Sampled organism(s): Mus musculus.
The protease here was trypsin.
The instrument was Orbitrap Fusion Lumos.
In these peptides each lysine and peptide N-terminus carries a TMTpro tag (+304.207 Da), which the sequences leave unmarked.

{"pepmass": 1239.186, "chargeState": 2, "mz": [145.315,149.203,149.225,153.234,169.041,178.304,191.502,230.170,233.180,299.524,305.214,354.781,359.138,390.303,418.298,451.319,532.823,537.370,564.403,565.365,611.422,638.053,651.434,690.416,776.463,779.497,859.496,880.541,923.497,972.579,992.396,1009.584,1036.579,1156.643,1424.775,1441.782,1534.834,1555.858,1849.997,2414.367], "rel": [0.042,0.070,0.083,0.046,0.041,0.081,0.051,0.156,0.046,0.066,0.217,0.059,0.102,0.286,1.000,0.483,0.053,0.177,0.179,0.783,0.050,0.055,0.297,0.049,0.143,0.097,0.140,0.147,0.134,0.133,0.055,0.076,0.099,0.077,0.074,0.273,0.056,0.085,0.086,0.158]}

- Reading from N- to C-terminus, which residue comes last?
  Lysine (K).

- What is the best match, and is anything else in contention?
  LFPNM[+15.9949]LPSTFETQSIK
Assignment confidence: 0.99

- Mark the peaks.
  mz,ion
451.319,y1
564.403,y2
651.434,y3
779.497,y4
880.541,y5
1009.584,y6
1156.643,y7
1441.782,y10
418.298,b1
565.365,b2
776.463,b4
923.497,b5
1036.579,b6
859.496,b5-CH4SO
972.579,b6-CH4SO
390.303,a1
537.370,a2
359.138,PNM[+15.9949] internal
305.214,intact tag

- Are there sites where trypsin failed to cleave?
  Missed sites: 0.

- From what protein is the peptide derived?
  Mitochondrial proton/calcium exchanger protein (Letm1, Q9Z2I0), residues 230 to 245.